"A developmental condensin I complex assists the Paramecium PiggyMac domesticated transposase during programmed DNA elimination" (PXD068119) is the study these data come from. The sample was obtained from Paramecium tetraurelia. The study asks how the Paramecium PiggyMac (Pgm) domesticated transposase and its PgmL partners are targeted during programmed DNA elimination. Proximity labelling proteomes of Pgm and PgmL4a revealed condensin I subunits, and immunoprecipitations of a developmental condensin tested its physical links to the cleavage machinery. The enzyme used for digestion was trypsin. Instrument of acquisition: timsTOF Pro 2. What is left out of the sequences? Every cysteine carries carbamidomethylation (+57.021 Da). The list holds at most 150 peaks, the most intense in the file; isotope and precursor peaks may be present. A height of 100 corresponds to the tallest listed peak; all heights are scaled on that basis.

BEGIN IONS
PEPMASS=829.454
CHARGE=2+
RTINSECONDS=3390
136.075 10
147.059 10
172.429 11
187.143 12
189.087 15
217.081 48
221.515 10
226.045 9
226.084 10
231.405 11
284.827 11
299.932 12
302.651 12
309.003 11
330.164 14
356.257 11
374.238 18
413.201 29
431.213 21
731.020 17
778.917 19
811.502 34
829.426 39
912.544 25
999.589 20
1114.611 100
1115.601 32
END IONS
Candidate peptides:
#1 SELTIDSTPQIVVQK [99%]
Modifications: none
Monoisotopic mass: 1656.8934 Da
Matched intensity: 57%
Cleavages seen: 8 of 14
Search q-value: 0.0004
Measured neutral mass: 1656.893 Da
Stretches of unproven order: S1-E2, P9-V12, V13-K15
Assignments:
* 189.087 = a2
* 217.081 = b2
* 330.164 = b3
* 374.238 = y3
* 413.201 = b4-H2O
* 431.213 = b4
* 811.502 = y7
* 912.544 = y8
* 999.589 = y9
* 1114.611 = y10